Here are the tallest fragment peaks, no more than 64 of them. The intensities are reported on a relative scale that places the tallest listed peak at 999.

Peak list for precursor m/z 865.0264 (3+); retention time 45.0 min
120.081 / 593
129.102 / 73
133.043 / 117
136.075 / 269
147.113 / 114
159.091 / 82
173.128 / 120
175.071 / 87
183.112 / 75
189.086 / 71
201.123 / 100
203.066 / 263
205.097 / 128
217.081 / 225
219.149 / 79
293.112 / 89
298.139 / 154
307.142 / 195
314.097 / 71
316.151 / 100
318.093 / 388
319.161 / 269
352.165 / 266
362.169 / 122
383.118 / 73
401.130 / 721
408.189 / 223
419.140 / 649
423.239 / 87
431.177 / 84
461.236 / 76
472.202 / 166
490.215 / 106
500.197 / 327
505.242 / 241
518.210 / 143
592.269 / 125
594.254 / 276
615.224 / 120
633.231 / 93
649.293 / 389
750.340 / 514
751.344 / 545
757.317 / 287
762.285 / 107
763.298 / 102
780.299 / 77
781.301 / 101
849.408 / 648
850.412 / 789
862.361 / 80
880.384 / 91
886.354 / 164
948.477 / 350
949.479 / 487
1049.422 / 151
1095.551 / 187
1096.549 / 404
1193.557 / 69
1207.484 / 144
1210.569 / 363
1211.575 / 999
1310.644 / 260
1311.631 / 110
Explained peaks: 147.11 y1, 307.14 y2, 408.19 y3, 594.25 y5, 757.32 y6, 886.35 y7, 1049.42 y8, 1207.48 y10, 763.30 y13(2+), 205.10 b2, 352.17 b3, 129.10 y1-H2O, 120.08 immonium F, 133.04 immonium C(cam), 136.08 immonium Y
Best match: FGFVEASLGC(cam)C(cam)GTGTYEYGETC(cam)K
ID confidence: secure
PTMs: carbamidomethylation on C10, carbamidomethylation on C11 and carbamidomethylation on C22 | Monoisotopic mass: 2592.0607 Da | Order not shown by the fragments: F1-G2, V4-C10, C11-T13, G14-T15, G19-E20
Looks chimeric with: SDDTVDFVVTGSWGDK, 2+, precursor 864.39. Ions: 203.07 b2, 318.09 b3, 319.16 y3, 419.14 b4, 505.24 y4, 518.21 b5, 592.27 y5, 633.23 b6, 649.29 y6, 750.34 y7, 780.30 b7, 849.41 y8, 948.48 y9, 1095.55 y10, 1210.57 y11

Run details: The sample derives from Arabidopsis thaliana. Sample conditions: material: anthers; time: flower stage 12-15; genotype: wild type; extract: anti-FLAG immunoprecipitation. Enzyme used for proteolysis: trypsin. Precursors were fragmented using HCD; instrument: LTQ.